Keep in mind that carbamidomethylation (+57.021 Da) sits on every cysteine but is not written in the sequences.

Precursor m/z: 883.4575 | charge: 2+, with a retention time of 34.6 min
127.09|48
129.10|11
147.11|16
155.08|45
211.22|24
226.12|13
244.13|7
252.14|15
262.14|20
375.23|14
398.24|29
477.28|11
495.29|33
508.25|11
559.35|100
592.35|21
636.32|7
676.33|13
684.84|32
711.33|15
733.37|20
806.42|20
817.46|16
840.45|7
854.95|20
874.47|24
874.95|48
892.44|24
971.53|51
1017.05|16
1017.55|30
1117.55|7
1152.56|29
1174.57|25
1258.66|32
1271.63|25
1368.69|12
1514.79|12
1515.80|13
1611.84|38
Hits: {"GPPQQGGNRPQGPPPPGK": 0.99}
Matched intensity: 64%; From protein: Basic salivary proline-rich protein 1 (PRB1, P04280); Protein positions: 242-259; Measured neutral mass: 1764.900 Da; Order taken from the database: G6-R9, P10-Q11, P16-G17
Peak identities: 127.09 = a2, 129.10 = y1-H2O, 147.11 = y1, 155.08 = b2, 226.12 = int PQ, 252.14 = b3, 398.24 = y4, 495.29 = y5, 508.25 = b5, 592.35 = y6, 636.32 = b13(2+), 676.33 = b14-NH3(2+), 684.84 = b14(2+), 733.37 = b15(2+), 806.42 = y16(2+), 854.95 = y17(2+), 874.47 = y9, 874.95 = precursor-NH3(2+), 892.44 = b9, 1117.55 = b11, 1174.57 = b12, 1258.66 = y13, 1271.63 = b13, 1368.69 = b14, 1514.79 = y15, 1515.80 = y15 iso1, 1611.84 = y16

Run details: The sample under study is from Homo sapiens. Conditions of this sample: material: stimulated saliva; extract: LysC and trypsin digest; method: nano-LC C18 reversed phase, Q Exactive HF, top12 DDA HCD. Fragmentation by HCD.